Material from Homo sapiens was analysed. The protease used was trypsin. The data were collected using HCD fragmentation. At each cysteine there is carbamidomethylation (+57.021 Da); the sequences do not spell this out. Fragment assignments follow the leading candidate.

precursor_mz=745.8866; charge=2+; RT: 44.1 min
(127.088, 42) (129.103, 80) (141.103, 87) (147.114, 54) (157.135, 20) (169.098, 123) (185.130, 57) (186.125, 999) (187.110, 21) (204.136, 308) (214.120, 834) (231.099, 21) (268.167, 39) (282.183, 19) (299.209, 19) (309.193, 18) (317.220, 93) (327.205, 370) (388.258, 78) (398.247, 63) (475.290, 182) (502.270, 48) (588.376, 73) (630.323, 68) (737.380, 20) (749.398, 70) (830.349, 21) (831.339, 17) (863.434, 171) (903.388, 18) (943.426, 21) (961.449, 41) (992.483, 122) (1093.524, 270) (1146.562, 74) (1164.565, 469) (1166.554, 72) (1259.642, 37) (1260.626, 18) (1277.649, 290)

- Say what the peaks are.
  {"y1-H2O": 129.10, "y1": 147.11, "internal IA-CO": 157.14, "internal IA": 185.13, "a2": 186.13, "y2-NH3": 187.11, "y2": 204.14, "b2": 214.12, "internal TE": 231.10, "a3": 299.21, "b3-H2O": 309.19, "y3": 317.22, "b3": 327.21, "y4": 388.26, "b4": 398.25, "y5": 475.29, "y6": 588.38, "y12-H2O 2+": 630.32, "y8": 863.43, "b8": 903.39, "y9": 992.48, "y10": 1093.52, "y11-H2O": 1146.56, "y11": 1164.57, "y12-H2O": 1259.64, "y12-NH3": 1260.63, "y12": 1277.65}

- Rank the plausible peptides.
  1) NVIATEN(+0.98)CISAIGK | near certain

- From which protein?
  Ran-binding protein 6 (RANBP6, O60518), residues 973 to 986.